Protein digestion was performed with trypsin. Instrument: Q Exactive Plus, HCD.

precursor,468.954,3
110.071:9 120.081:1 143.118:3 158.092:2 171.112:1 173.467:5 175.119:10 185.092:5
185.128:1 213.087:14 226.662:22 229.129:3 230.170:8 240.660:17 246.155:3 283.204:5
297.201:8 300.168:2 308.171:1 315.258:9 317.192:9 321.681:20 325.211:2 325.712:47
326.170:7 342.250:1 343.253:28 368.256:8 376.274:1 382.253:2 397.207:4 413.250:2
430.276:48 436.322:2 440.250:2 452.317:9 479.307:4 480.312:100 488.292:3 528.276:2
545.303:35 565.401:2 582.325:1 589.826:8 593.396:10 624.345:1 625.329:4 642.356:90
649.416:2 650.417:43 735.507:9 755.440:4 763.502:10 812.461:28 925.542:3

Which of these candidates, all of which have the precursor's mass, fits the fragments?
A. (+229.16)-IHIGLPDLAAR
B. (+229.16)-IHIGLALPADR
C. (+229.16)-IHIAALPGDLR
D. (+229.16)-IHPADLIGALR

A = (+229.16)-IHIGLPDLAAR. Number of matched b and y ions: 20 for A, 15 for B, 8 for C and 5 for D.

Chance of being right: 99%
Fragment assignments:
mz,ion
480.31,b2
642.36,y6
430.28,y4
325.71,b4²⁺
650.42,b4
545.30,y5
812.46,y8
343.25,b1
321.68,y6²⁺
240.66,b2²⁺
213.09,PD internal
763.50,b5
175.12,y1
593.40,b3
452.32,a2
317.19,y3
735.51,a5
110.07,imm. H
315.26,a1
297.20,b3²⁺
230.17,intact tag
326.17,LPD internal
185.09,PD-CO internal
755.44,y7
625.33,y6-NH3
397.21,PDLA internal
246.16,y2
229.13,y2-NH3
488.29,b7²⁺
143.12,IG-CO internal
925.54,y9
382.25,b5²⁺
158.09,y1-NH3
565.40,a3
300.17,y3-NH3
528.28,y5-NH3
413.25,y4-NH3
308.17,HIG internal
171.11,IG internal
624.35,y6-H2O
185.13,LA internal